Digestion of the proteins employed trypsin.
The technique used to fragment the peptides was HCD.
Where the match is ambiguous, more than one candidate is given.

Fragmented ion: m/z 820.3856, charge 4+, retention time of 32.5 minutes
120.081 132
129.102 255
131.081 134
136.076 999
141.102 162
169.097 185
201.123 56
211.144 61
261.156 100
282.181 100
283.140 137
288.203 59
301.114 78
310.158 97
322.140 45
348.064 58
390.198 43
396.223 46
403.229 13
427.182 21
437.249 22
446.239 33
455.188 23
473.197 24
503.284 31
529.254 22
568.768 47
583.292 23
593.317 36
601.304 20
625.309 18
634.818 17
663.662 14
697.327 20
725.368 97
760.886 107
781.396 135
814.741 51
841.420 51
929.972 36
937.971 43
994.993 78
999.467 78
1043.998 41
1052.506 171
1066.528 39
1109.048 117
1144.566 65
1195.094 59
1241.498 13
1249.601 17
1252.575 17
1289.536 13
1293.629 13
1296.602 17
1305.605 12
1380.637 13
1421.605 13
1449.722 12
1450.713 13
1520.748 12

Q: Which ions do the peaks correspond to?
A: {"b4": 301.114, "y4": 446.239, "b6-H2O": 455.188, "b6": 473.197, "y10++": 568.768, "y5": 583.292, "y11++": 625.309, "y16+++": 663.662, "y13++": 725.368, "y14++": 760.886, "y7": 781.396, "y15++": 937.971, "y16++": 994.993, "y9": 999.467, "y17-NH3++": 1043.998, "y17++": 1052.506, "y18++": 1109.048, "y19++": 1144.566, "y20++": 1195.094, "y11": 1249.601, "y22-H2O++": 1293.629, "y13": 1449.722, "y14": 1520.748}

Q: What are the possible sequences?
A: AGGDATDSSQTALDNK(bio)ASLLHSMPTHSSPR [strong, 90%]